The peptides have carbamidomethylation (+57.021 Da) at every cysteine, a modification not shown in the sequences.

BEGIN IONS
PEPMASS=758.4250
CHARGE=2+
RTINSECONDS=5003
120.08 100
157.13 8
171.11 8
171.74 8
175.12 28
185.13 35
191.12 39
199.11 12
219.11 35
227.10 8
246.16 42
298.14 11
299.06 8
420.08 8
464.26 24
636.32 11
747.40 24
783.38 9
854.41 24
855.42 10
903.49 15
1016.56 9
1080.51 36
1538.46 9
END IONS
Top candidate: LAVTDLGVTTIADAR
Chance of being right: 0.90
Explained intensity: 31%
Assignments:
157.13,a2+
175.12,y1+
185.13,b2+
246.16,y2+
747.40,y7+
903.49,y9+
1016.56,y10+
Probable co-eluting peptide: FATDPEAFGDAFAR (2+), giving b2+ 219.11, y4+ 464.26, y7+ 783.38, y8+ 854.41, y10+ 1080.51

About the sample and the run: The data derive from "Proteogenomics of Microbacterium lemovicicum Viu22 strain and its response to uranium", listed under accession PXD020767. Sample: Microbacterium sp. LEw-1055. Experimental condition: strain: Viu22. The protease here was trypsin. The mass spectrometer was Q Exactive HF.